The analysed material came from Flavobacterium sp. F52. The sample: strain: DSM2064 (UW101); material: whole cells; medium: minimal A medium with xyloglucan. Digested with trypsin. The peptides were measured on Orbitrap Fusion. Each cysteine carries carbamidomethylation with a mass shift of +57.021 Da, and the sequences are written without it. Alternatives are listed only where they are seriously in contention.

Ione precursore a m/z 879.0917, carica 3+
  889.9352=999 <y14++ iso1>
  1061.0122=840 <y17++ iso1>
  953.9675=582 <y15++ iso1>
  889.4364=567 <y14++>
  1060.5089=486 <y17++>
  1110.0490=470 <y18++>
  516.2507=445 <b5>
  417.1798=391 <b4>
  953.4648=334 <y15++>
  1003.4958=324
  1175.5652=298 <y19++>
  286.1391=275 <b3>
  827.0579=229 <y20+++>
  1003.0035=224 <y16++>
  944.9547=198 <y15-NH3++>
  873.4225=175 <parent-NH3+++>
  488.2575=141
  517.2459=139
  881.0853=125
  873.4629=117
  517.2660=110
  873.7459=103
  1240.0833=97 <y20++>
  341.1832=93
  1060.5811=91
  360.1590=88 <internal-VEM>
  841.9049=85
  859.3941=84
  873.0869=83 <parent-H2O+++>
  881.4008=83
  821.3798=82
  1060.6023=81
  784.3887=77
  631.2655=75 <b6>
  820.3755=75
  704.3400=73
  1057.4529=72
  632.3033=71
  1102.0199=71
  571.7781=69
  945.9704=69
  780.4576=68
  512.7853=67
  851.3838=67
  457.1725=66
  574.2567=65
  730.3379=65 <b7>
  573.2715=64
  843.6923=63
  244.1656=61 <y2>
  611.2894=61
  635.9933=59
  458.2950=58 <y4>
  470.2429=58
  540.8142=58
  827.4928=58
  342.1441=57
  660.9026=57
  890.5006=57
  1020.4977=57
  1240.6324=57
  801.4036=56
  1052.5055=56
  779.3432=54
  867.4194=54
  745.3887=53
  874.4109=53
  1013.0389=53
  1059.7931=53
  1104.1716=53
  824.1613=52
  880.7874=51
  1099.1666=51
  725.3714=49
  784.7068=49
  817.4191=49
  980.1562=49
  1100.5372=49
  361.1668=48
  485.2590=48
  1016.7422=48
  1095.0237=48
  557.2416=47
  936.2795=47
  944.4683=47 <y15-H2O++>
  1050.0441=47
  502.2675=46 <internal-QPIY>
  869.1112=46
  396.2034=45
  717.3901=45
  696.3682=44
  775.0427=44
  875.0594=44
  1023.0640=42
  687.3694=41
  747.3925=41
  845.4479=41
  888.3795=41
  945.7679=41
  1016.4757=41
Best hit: GVEMVDVQPIYFDYDKYDITPK [good, 90%]
Modified residues: none
Formula: C122H179N25O38S
Calculated mass: 2634.2564 Da
Backbone bonds with an ion: 9 of 21
Precursor neutral mass: 2634.253 Da
Residues whose order the peaks leave open: G1-V2, P9-D18, I19-T20, P21-K22